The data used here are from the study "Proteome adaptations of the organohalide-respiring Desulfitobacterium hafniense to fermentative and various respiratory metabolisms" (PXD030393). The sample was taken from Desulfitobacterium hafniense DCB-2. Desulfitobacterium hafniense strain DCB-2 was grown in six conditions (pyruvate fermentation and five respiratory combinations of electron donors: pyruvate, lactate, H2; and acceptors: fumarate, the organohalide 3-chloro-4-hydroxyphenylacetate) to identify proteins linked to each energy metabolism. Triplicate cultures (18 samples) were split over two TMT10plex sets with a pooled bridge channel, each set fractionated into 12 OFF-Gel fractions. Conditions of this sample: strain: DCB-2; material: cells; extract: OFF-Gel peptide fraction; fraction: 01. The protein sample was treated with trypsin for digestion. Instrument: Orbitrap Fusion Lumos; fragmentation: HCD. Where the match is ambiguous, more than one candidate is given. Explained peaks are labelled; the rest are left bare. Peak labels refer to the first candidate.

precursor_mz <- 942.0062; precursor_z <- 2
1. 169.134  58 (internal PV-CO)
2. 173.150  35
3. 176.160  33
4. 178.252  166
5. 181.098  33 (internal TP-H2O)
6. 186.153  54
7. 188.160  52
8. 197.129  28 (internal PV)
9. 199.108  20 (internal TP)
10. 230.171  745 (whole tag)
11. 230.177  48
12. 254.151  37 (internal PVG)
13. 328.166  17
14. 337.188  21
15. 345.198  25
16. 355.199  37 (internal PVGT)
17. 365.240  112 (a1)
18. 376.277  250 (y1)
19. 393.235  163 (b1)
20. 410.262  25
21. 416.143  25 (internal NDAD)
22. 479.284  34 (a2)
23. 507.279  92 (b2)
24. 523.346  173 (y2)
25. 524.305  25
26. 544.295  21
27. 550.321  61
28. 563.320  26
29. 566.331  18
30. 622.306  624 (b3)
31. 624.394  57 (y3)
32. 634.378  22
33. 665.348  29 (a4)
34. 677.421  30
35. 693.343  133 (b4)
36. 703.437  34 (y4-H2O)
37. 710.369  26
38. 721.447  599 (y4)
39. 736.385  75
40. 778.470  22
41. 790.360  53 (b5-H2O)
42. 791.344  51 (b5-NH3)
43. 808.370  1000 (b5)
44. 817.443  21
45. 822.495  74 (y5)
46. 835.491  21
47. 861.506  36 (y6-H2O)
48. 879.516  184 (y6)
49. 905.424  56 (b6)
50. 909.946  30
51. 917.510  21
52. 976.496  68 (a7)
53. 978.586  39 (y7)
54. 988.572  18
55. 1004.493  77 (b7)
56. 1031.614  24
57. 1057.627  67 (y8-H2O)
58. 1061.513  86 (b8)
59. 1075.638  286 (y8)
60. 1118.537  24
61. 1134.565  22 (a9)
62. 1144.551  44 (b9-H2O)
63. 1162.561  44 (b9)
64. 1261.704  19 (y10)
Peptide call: [TMT6plex]-YNDADPVGTPTFK[TMT6plex]
Assignment confidence: secure, 99%
Modified residues: a TMT 6/10/11-plex tag on the N-terminus and a TMT 6/10/11-plex tag on K13
Formula: C80[13C]8H133N17[15N]2O26
Mass error: +5.3 ppm
Bond coverage: 12 of 12
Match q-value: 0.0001
Protein's organism: Desulfitobacterium hafniense
Measured neutral mass: 1881.998 Da
Stretches of unproven order: none